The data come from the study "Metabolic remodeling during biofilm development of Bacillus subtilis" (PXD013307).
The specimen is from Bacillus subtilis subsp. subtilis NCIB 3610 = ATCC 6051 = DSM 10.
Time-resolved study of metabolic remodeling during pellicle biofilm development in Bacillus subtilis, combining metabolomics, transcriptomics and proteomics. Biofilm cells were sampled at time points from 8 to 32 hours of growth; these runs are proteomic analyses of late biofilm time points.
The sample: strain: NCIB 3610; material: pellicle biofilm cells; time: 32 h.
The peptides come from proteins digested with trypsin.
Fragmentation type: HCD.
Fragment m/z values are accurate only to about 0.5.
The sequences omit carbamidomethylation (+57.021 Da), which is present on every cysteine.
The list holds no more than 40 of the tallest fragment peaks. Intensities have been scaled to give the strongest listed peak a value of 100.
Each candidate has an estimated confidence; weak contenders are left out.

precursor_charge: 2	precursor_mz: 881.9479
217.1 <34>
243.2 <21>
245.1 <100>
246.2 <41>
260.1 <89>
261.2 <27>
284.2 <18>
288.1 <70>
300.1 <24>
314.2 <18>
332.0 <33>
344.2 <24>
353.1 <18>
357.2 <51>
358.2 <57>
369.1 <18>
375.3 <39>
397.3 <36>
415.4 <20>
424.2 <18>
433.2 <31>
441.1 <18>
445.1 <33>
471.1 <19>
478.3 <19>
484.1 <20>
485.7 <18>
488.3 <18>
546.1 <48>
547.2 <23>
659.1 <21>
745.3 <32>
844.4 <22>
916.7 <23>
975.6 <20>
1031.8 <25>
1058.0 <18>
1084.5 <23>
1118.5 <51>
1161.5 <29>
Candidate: DEIWTSDSGLITIAGGK - high
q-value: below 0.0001
Order taken from the database: D1-E2, W4-T5, S6-D7, G9-I11, A14-K17
Labelled peaks: 245.1 b_2, 358.2 b_3, 1118.5 y_12, 546.1 y_6, 217.1 a_2, 332.0 y_4, 445.1 y_5, 916.7 y_10, 547.2 y_6 isotope, 243.2 y_3-H2O, 415.4 y_9^2+, 314.2 y_4-H2O